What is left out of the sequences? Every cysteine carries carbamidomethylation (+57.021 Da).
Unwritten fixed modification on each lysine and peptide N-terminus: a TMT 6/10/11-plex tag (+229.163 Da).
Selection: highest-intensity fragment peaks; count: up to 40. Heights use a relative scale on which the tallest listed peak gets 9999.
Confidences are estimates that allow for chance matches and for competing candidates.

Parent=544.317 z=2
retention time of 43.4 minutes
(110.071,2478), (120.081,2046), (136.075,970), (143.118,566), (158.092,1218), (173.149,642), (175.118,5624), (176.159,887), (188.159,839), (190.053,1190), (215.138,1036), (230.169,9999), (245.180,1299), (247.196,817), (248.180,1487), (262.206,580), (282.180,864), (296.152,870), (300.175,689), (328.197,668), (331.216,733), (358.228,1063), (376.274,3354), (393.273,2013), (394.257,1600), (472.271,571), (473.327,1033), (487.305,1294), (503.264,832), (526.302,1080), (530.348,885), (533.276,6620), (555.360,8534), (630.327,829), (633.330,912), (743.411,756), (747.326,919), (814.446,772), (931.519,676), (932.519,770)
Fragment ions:
ion	m/z
y1 +R	175.118
y5	555.360
b1 +T	331.216
b3 +SD	533.276
b4 +P	630.327
b5 +I	743.411
b6 +A	814.446
y1-NH3	158.092
y3-NH3	328.197
int PIA	282.180
whole tag	230.169
Peptide call: TSDPIAVR (98%)
Modified residues: only the fixed ones
Elemental formula: C44[13C]4H83N12[15N]O15
Monoisotopic mass: 1086.6236 Da
Intensity explained: 52%
Bonds covered: 6 of 7

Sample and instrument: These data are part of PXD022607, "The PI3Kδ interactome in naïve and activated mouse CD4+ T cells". Organism(s): Mus musculus. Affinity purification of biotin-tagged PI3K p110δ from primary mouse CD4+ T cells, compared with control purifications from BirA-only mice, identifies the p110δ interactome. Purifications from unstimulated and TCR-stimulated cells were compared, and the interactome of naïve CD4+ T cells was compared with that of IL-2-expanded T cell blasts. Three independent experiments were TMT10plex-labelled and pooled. Sample details: material: CD4+ T cell blasts; extract: streptavidin affinity purification; mixed: p110δ-AviTag vs control pull-down, unstimulated vs TCR-stimulated. The digestion used trypsin. The mass spectrometer used was Q Exactive Plus, with HCD as the fragmentation method.